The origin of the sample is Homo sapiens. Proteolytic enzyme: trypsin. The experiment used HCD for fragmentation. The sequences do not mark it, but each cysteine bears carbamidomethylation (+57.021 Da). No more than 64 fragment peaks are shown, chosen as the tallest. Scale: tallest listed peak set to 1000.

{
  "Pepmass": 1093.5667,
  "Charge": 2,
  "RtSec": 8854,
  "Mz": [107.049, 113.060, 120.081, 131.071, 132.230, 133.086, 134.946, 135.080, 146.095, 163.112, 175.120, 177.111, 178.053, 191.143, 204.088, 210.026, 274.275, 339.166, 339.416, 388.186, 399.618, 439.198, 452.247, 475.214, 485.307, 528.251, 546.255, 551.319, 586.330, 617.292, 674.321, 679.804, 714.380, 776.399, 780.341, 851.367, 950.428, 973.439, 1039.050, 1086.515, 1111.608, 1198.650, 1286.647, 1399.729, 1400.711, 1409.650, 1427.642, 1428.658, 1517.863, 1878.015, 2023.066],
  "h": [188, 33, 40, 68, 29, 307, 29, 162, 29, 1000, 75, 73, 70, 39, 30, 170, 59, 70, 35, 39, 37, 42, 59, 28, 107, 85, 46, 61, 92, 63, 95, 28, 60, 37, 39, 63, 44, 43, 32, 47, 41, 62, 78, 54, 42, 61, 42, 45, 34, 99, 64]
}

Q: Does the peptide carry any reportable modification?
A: Reportable modification: yes; acetylation on the N-terminus.

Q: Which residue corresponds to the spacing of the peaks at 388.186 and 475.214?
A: Gap 87.028: serine (S), residue mass 87.032.

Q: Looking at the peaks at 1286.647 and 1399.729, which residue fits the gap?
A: The gap amounts to 113.082; the matching residue is leucine or isoleucine (L/I) at residue mass 113.084.

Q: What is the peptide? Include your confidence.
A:
1. [Acetyl]-MITSAAGIISLLDEDEPQLK (0.99)

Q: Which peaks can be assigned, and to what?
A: {"b3": 388.186, "b4": 475.214, "y4": 485.307, "b5-18": 528.251, "b5": 546.255, "b6": 617.292, "b7": 674.321, "y14-18(2+)": 776.399, "y8": 973.439, "y9": 1086.515, "y11": 1286.647, "y12": 1399.729}

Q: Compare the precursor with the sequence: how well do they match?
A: Using the theoretical m/z of 1093.5667, one obtains an error of 0.0 ppm.